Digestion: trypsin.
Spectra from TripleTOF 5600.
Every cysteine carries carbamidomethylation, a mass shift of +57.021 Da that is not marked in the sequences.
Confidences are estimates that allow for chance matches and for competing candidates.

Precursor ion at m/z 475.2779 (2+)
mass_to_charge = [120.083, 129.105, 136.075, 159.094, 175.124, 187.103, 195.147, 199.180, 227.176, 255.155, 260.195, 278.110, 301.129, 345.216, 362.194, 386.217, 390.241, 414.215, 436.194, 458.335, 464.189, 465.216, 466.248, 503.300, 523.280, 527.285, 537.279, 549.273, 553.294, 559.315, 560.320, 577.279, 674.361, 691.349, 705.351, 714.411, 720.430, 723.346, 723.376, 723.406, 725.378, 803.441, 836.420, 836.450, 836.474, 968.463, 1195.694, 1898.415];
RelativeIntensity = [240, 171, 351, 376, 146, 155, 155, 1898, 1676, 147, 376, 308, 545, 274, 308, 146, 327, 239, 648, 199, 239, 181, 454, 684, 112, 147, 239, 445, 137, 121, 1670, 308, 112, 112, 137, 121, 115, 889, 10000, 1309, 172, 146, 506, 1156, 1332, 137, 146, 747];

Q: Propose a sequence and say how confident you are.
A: ILYGGWLK
How sure: confident
Competing matches: none in contention

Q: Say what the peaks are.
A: 260.195 [y2], 503.300 [y4], 560.320 [y5], 723.376 [y6], 362.194 [y6^2+], 836.474 [y7], 227.176 [b2], 390.241 [b3], 803.441 [b7], 199.180 [a2], 301.129 [int(GGW)], 414.215 [int(GGWL)], 464.189 [int(YGGW)], 136.075 [imm Y], 159.094 [imm W]

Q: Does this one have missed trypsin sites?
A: There are none.

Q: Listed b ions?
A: b2, b3 and b7.

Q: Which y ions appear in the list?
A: y2, y4, y5, y6 and y7.